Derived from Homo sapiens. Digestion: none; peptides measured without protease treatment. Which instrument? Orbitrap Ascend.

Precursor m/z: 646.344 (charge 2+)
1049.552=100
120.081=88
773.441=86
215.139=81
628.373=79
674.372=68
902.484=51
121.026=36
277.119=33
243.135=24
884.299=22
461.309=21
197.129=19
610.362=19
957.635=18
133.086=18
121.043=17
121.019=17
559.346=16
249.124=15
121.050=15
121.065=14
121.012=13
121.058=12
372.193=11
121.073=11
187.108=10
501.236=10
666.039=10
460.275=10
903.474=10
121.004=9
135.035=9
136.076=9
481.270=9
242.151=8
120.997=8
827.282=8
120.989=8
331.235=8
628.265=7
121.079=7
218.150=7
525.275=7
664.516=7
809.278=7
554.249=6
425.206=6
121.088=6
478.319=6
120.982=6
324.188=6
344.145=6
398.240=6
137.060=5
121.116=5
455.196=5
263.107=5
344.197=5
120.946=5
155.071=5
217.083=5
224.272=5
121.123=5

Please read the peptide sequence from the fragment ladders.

For the precursor at m/z 646.344 in charge state 2+, the neutral mass is 1290.673 Da.

The y ladder begins at 19.018 (water plus a proton) and is read from the C-terminus:
y2 218.150: +199.132 = perhaps A + K (order unknown)
y3 331.235: +113.085 = L/I
y4 460.275: +129.040 = E
y5 559.346: +99.071 = V
y6 674.372: +115.026 = D
y7 773.441: +99.069 = V
y8 902.484: +129.043 = E
y9 1049.552: +147.068 = F
Between the last y ion and the whole peptide (MH+): 242.13 = perhaps E + L/I, or K + N (order unknown)

Sequence with mass gaps: {242.13}FEVDVEL{199.132}. Each L may be isoleucine.

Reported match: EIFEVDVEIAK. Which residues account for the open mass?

Gap 242.13 -> EI (242.127)
Gap 199.132 -> AK (199.132)
The peptide's calculated mass is 1290.671 Da.

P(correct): 0.99
Peaks accounted for: Imm-F 120.081; a2 215.139; y2 218.150; b2 243.135; internal-FE-CO 249.124; internal-FE 277.119; y3 331.235; internal-EVD 344.145; b3-H2O 372.193; y4 460.275; b4-H2O 501.236; y9++ 525.275; y5 559.346; y6 674.372; y7 773.441; y8 902.484; y9 1049.552